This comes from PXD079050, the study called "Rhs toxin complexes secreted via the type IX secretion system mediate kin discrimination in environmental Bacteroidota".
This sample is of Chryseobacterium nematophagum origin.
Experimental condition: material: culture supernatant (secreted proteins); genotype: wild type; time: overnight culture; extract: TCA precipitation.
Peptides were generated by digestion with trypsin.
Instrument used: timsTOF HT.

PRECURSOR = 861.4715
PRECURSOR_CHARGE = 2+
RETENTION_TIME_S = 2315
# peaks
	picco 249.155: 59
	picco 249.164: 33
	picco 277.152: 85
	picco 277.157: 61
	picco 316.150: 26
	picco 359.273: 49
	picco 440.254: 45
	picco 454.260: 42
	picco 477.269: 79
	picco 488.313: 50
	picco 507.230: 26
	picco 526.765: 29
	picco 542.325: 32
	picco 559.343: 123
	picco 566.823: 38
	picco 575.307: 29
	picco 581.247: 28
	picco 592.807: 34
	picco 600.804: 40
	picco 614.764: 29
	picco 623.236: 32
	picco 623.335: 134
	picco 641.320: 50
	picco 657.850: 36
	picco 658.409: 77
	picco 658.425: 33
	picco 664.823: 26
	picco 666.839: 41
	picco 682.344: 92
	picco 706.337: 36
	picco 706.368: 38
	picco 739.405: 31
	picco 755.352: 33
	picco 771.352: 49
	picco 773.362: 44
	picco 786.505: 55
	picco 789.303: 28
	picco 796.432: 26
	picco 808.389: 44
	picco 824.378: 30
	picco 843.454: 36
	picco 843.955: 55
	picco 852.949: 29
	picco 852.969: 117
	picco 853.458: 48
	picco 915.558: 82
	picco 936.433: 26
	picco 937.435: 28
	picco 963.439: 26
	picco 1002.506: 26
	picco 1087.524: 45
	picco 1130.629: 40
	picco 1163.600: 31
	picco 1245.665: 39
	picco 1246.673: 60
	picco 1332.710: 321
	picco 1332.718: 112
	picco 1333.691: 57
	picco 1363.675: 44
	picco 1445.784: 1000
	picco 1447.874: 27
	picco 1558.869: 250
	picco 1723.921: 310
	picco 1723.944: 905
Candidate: YILSDNTQ(+0.98)KVAQ(+0.98)IVK
Probability: 0.99
Mods: deamidation on Q8 and deamidation on Q12
Elemental formula: C77H128N18O26
Monoisotopic mass: 1720.9247 Da
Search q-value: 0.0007
Measured neutral mass: 1720.928 Da
Residues the ladder does not order: I13-K15
Ion assignments: 1445.784 y(13); 1332.710 y(12); 1558.869 y(14); 623.335 y(11)++; 559.343 y(5); 682.344 b(12)++; 915.558 y(8); 477.269 b(4); 658.409 y(6); 277.157 b(2); 1246.673 y(11) iso1; 786.505 y(7); 488.313 y(4); 853.458 parent-NH3++ iso1; 1363.675 b(12); 1130.629 y(10); 1245.665 y(11); 657.850 y(12)-H2O++; 706.337 b(6); 249.164 a(2); 542.325 y(5)-NH3; 1163.600 b(10); 852.949 parent-NH3++; 937.435 b(8) iso1; 936.433 b(8); 316.150 LSD internal